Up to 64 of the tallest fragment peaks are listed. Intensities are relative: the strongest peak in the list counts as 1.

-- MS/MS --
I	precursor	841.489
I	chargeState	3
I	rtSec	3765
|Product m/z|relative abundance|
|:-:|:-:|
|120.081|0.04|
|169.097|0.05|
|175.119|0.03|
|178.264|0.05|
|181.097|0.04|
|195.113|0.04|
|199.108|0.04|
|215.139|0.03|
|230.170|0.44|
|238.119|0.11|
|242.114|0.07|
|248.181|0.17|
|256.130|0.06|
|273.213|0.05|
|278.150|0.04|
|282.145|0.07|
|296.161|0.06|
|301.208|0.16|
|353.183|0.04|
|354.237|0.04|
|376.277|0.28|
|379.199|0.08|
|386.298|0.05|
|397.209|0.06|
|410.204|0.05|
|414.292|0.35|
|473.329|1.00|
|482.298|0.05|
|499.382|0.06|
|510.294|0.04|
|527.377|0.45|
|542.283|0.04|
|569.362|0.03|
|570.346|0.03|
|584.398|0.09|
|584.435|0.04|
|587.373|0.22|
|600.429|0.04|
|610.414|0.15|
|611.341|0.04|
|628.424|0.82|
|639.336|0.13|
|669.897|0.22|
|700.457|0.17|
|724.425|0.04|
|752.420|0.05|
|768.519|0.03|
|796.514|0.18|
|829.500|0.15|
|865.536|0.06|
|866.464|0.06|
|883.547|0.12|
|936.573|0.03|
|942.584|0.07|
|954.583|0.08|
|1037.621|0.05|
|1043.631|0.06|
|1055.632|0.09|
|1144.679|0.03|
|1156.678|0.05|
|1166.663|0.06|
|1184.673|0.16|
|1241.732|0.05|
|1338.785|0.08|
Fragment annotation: 473.329 y2; 628.424 b4; 527.377 b3; 230.170 cleaved tag; 414.292 b2; 376.277 y1; 587.373 y3; 669.897 y10(2+); 796.514 b6; 700.457 y4; 1184.673 b10; 301.208 b1; 829.500 y5; 610.414 b4-H2O; 639.336 internal PPTTLE; 883.547 b7; 238.119 internal PAS-H2O; 1055.632 b9; 954.583 b8; 1338.785 y10; 942.584 y6; 296.161 internal PPT; 865.536 b7-H2O; 397.209 internal PPTT; 256.130 internal PAS; 1043.631 y7; 499.382 a3; 1166.663 b10-H2O; 1156.678 a10; 386.298 a2; 1241.732 y9; 169.097 internal PA; 1037.621 b9-H2O; 273.213 a1; 542.283 internal PTTLE; 600.429 a4; 278.150 internal PPT-H2O; 181.097 internal TP-H2O; 510.294 internal PPTTL; 199.108 internal TP; 195.113 internal PP; 215.139 internal IT; 569.362 y3-H2O; 768.519 a6; 570.346 y3-NH3; 936.573 b8-H2O; 1144.679 y8
Plausible peptides:
#1 (tmt)-ALITPASATEPPTTLELNPK(tmt) (confidence 99%)
Modified residues: a TMT 6/10/11-plex tag on the N-terminus and a TMT 6/10/11-plex tag on K20
Formula: C108[13C]8H194N24[15N]2O35
Share of listed intensity explained: 87%
Bond coverage: 18 of 19
Neutral mass: 2521.445 Da

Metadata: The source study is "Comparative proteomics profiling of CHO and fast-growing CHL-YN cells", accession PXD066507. Species: Cricetulus griseus. Proteolytic enzyme: trypsin. Precursors were fragmented using HCD; instrument: Orbitrap Fusion Lumos.